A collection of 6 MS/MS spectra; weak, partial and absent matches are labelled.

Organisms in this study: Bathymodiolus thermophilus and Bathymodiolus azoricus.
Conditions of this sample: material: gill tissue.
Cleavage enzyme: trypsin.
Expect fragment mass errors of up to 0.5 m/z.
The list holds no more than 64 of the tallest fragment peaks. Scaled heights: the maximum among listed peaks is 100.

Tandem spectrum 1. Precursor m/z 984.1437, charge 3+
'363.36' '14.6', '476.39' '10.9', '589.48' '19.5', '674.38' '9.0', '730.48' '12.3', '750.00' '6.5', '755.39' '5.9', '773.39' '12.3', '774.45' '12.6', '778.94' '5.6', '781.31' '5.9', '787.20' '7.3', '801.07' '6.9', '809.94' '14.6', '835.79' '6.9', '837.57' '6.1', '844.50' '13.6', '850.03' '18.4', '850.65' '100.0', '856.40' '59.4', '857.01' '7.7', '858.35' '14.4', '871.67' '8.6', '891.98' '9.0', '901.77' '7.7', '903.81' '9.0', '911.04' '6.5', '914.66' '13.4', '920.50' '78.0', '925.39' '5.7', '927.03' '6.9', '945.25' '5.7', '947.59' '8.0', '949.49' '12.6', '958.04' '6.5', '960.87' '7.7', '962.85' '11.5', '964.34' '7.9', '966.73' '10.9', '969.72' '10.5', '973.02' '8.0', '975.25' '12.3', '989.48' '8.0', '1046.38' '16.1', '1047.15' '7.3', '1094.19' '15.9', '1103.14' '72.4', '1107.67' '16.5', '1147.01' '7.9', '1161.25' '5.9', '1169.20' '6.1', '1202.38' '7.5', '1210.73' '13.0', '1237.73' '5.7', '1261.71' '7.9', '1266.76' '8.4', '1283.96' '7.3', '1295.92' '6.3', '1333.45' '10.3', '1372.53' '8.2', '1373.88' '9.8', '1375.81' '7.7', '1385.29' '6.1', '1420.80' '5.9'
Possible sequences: unknown
Measured neutral mass: 2949.409 Da

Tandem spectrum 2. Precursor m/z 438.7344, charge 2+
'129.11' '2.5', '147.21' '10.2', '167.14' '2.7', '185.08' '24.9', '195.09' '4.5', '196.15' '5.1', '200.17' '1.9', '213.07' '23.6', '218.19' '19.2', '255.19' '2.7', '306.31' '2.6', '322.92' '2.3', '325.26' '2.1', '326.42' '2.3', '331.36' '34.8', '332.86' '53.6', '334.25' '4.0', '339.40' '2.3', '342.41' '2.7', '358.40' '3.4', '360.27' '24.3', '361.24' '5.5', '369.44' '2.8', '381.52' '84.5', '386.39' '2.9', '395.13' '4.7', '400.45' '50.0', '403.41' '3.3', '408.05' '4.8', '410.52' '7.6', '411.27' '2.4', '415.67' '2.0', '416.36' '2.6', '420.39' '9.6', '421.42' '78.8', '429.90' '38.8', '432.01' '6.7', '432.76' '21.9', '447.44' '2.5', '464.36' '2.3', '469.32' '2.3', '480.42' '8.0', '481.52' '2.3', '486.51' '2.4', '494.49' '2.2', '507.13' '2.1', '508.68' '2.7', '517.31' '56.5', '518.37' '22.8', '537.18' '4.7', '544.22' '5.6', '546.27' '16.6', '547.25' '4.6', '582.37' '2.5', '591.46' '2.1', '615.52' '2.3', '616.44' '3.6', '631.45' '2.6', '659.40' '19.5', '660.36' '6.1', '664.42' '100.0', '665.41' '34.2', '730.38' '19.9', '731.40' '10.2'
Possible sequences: {"DPFWIAK": "strong"}
Chemical formula: C44H61N9O10
Mass error: +0.1 ppm
Share of listed intensity explained: 69%
Measured neutral mass: 875.454 Da
Identified fragments: {"147.21": "y1", "218.19": "y2", "331.36": "y3", "517.31": "y4", "664.42": "y5", "332.86": "y5++", "381.52": "y6++", "213.07": "b2", "360.27": "b3", "546.27": "b4", "659.40": "b5", "730.38": "b6", "129.11": "y1-H2O", "200.17": "y2-H2O", "195.09": "b2-H2O", "185.08": "a2", "429.90": "precursor-H2O++", "361.24": "b3 isotope", "518.37": "y4 isotope", "547.25": "b4 isotope", "660.36": "b5 isotope", "665.41": "y5 isotope", "731.40": "b6 isotope"}

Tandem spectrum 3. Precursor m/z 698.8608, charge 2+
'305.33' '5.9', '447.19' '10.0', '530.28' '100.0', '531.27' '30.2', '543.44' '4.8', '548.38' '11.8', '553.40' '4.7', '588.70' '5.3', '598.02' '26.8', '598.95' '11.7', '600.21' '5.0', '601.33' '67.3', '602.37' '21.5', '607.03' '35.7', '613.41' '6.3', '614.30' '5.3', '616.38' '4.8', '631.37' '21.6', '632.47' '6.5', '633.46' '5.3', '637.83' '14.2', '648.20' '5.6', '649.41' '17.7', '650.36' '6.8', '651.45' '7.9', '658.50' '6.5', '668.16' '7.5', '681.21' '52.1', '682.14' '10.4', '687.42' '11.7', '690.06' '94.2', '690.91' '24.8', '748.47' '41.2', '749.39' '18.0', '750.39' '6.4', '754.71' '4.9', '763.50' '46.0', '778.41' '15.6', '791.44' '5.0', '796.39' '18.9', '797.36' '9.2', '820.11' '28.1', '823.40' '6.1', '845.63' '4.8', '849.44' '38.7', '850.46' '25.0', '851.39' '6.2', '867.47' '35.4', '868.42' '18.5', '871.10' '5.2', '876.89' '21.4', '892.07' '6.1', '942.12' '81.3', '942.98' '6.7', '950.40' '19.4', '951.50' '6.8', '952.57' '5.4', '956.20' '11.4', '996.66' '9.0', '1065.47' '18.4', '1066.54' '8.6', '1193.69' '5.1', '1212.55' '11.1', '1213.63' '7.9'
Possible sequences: no peptide assigned
Measured neutral mass: 1395.707 Da

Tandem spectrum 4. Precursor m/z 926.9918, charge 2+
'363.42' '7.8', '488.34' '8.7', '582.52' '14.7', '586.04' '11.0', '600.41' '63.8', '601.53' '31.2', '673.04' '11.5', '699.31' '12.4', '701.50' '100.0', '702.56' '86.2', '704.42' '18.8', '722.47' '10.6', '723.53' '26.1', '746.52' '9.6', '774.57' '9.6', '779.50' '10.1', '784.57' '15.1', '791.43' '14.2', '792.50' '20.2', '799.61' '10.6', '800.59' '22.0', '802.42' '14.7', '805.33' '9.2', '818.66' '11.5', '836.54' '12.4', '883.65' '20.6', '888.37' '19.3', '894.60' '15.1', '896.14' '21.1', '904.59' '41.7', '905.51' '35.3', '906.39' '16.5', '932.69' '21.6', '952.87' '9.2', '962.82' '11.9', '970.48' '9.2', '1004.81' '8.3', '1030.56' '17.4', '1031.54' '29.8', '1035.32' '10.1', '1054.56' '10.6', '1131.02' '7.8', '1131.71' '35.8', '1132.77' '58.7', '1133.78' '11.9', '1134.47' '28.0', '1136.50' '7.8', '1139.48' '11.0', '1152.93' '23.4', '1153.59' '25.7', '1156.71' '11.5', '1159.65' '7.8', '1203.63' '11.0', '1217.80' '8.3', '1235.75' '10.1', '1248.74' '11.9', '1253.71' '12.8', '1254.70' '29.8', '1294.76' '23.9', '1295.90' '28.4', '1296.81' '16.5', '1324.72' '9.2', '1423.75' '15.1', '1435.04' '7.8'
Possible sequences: {"ISETQYTVMVTPSLGVK": "strong"}
Chemical formula: C82H137N19O27S
Mass error: +2.1 ppm
Share of listed intensity explained: 31%
Measured neutral mass: 1851.969 Da
Identified fragments: {"600.41": "y6", "701.50": "y7", "800.59": "y8", "1030.56": "y10", "1131.71": "y11", "1294.76": "y12", "722.47": "b6", "1253.71": "b11", "704.42": "b6-H2O", "805.33": "b7-H2O", "904.59": "b8-H2O", "1235.75": "b11-H2O", "601.53": "y6 isotope"}

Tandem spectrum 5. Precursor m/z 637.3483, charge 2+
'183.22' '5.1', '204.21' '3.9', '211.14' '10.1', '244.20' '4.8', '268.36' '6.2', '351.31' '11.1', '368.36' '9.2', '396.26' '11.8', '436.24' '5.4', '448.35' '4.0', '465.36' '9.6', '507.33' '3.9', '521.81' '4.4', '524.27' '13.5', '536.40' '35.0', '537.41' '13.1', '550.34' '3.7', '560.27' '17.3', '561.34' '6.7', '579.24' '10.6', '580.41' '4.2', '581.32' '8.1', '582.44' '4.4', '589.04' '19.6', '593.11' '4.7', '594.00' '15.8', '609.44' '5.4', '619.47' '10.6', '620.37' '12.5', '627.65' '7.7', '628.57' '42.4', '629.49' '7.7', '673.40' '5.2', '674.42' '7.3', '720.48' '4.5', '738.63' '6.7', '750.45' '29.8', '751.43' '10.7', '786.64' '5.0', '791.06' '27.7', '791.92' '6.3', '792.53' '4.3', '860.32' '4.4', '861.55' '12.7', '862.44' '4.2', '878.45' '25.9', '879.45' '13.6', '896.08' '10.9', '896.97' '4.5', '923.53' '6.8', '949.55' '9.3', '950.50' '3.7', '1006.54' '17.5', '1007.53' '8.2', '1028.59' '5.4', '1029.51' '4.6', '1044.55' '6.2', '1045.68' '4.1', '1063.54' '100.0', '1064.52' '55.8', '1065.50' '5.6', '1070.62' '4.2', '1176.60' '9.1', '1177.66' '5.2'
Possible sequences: no reliable match
Measured neutral mass: 1272.682 Da

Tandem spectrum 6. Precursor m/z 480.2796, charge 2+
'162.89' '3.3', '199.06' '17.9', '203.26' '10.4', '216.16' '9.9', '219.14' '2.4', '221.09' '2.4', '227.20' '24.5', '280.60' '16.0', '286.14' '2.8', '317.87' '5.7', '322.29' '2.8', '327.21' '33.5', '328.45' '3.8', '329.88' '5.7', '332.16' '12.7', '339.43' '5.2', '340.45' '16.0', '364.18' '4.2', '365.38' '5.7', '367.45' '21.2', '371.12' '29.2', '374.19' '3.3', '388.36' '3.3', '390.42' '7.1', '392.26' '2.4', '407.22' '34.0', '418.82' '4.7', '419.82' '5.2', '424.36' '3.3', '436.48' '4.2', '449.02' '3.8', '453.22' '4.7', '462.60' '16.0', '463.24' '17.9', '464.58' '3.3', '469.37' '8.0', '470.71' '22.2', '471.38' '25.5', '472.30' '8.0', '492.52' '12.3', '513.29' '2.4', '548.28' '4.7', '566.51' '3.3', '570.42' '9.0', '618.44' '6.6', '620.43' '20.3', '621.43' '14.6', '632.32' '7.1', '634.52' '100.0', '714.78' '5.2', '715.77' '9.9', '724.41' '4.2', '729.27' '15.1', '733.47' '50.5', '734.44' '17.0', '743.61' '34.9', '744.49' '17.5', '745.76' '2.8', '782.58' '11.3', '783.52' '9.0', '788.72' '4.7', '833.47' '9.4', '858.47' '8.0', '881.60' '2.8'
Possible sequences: no peptide assigned
Measured neutral mass: 958.545 Da